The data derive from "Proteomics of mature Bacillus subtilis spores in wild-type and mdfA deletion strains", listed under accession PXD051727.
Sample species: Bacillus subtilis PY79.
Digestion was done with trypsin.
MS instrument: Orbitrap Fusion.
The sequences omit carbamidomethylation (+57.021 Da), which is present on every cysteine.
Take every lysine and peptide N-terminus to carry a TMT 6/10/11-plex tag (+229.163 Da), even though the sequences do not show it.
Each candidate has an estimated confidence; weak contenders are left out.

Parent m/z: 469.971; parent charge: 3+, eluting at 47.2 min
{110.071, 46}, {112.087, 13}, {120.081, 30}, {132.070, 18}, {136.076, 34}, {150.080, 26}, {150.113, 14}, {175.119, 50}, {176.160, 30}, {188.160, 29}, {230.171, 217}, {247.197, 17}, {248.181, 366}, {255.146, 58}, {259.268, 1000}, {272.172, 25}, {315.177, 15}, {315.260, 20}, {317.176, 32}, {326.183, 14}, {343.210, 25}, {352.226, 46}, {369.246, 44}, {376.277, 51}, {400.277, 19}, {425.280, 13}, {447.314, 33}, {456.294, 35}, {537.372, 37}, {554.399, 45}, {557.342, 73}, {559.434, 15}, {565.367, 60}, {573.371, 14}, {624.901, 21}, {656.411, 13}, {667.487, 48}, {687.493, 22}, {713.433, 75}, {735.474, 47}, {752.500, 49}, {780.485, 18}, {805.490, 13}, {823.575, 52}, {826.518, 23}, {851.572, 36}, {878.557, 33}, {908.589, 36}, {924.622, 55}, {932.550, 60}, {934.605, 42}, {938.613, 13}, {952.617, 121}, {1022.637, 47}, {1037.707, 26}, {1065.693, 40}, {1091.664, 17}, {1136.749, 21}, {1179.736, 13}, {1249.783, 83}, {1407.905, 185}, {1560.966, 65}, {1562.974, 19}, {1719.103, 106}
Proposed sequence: RPVIGVTLAPR
Certainty: 99%
Chemical formula: C61[13C]4H115N18[15N]O15
Intensity explained: 37%
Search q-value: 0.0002
Protein: Uncharacterized protein YqhO (yqhO, P54513)
Residues: 201-211
Measured neutral mass: 1406.891 Da
Stretches of unproven order: P2-V3
Explained peaks:
112.087 imm. R-NH3
175.119 y1
230.171 whole tag
255.146 y2-NH3
272.172 y2
326.183 y3-NH3
343.210 y3
456.294 y4
554.399 a3
557.342 y5
565.367 b3-NH3
656.411 y6
713.433 y7
735.474 b5-NH3
752.500 b5
823.575 a6
826.518 y8
851.572 b6
924.622 a7
934.605 b7-H2O
952.617 b7
1022.637 y10
1037.707 a8
1065.693 b8
1136.749 b9
1407.905 precursor